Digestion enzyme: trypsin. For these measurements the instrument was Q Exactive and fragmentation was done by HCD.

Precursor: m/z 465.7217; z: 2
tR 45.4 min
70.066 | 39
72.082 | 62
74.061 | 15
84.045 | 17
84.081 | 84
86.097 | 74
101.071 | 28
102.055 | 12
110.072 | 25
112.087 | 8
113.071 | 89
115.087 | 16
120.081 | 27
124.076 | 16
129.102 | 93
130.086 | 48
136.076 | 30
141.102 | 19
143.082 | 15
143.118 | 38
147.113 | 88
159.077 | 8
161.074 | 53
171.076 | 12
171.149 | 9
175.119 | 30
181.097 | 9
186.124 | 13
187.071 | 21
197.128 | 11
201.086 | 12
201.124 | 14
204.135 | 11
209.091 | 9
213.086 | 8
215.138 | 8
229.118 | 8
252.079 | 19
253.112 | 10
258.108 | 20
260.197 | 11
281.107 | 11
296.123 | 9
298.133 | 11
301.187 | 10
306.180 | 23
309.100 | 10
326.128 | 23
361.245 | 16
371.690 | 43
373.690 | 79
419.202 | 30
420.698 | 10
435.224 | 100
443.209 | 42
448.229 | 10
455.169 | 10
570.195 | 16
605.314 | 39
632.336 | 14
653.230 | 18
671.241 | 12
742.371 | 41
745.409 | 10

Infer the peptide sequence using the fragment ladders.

The 2+ precursor ion, m/z 465.7217, has neutral mass 929.429 Da.

The y-ion series, read from the C-terminus, with a start of 19.018 (water plus a proton):
y1 147.113: +128.095 = K
y2 260.197: +113.084 = L/I
y3 361.245: +101.048 = T
y5 605.314: +244.069 = possibly D + E, or M(+15.99) + P (order not shown)
y6 742.371: +137.057 = H
End of the y ladder to MH+: 188.07 = M with the terminal +57.02

b series read N-terminus first; origin at a proton (1.007):
b(n) 326.128: +325.121 = a gap (residues unknown)
b(n) 455.169: +129.041 = E
b(n) 570.195: +115.026 = D
b(n) 671.241: +101.046 = T
Last b ion to MH+ minus water: 241.18 = possibly K + L/I (order not shown)

We match the spectrum to [+57.0215]-MHEDTLK, calculated mass 929.428 Da. The mass differences alone cannot distinguish L from I.

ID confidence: fairly high
Close rivals: M[+57.0215]HEDTLK [very low]
Peak identities, taking the likeliest candidate:
T immonium 74.061
E-H2O immonium 84.045
K-NH3 immonium 84.081
L/I immonium 86.097
E immonium 102.055
H immonium 110.072
y1-H2O 129.102
y1-NH3 130.086
y1 147.113
a1 161.074
y2 260.197
a2 298.133
b2 326.128
y3 361.245
y6 2+ 371.690
b3 455.169
b4 570.195
y5 605.314
b5-H2O 653.230
b5 671.241
y6 742.371